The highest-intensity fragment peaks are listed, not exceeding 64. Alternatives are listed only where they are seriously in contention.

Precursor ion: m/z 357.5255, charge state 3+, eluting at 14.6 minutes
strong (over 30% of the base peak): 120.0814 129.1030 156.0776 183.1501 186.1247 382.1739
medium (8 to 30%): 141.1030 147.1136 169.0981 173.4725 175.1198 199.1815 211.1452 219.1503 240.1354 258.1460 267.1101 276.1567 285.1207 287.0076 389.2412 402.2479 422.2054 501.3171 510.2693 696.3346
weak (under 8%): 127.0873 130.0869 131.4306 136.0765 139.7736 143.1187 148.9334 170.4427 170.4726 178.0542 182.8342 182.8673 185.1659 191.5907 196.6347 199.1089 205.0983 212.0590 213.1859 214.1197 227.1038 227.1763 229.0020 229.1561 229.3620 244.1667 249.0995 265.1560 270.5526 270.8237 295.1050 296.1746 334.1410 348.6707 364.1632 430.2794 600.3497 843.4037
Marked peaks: 120.0814 [immonium F] | 156.0776 [y1] | 191.5907 [y3²⁺] | 211.1452 [b2-NH3] | 267.1101 [y2-H2O] | 285.1207 [y2] | 334.1410 [internal FGE] | 348.6707 [y6²⁺] | 364.1632 [y3-H2O] | 382.1739 [y3] | 422.2054 [y7²⁺] | 510.2693 [y4] | 696.3346 [y6] | 843.4037 [y7]
Putative peptide: KVFGEKPEH [almost certain]
Chemical formula: C49H75N13O14 | Calculated monoisotopic mass: 1069.5556 Da | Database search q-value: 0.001 | Order not fixed by the main ion series: K1-V2, G4-E5

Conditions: Taxonomy: Candidatus Kuenenia stuttgartensis. Recorded for this sample: run type: fraction series; strain: CSTR1; material: cell extract; extract: size exclusion fraction F17 (0.5 mL); fraction: F17. Enzymatic digestion was performed using trypsin. The instrument was Orbitrap Fusion, and the fragmentation method was HCD.